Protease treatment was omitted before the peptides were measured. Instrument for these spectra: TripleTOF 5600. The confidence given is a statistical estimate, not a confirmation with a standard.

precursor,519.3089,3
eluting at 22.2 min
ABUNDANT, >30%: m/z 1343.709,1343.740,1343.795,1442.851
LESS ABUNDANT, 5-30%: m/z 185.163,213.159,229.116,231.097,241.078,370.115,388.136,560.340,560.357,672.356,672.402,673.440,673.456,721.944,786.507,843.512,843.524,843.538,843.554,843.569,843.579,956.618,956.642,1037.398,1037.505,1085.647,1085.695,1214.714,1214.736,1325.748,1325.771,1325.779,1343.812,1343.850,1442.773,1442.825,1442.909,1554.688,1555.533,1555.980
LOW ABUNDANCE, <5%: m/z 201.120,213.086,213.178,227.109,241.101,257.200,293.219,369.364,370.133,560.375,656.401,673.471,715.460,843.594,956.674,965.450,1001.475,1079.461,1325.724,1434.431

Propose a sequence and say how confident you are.
IVEEELGIISRAVK
Assignment confidence: 99%
Other contenders: nothing close

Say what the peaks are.
560.36 is y(5)+ | 673.44 is y(6)+ | 786.51 is y(7)+ | 843.54 is y(8)+ | 956.62 is y(9)+ | 1085.65 is y(10)+ | 1214.71 is y(11)+ | 1343.74 is y(12)+ | 1442.83 is y(13)+ | 213.16 is b(2)+ | 656.40 is y(6)-NH3+ | 1325.75 is y(12)-H2O+ | 185.16 is a(2)+ | 388.14 is int. EEE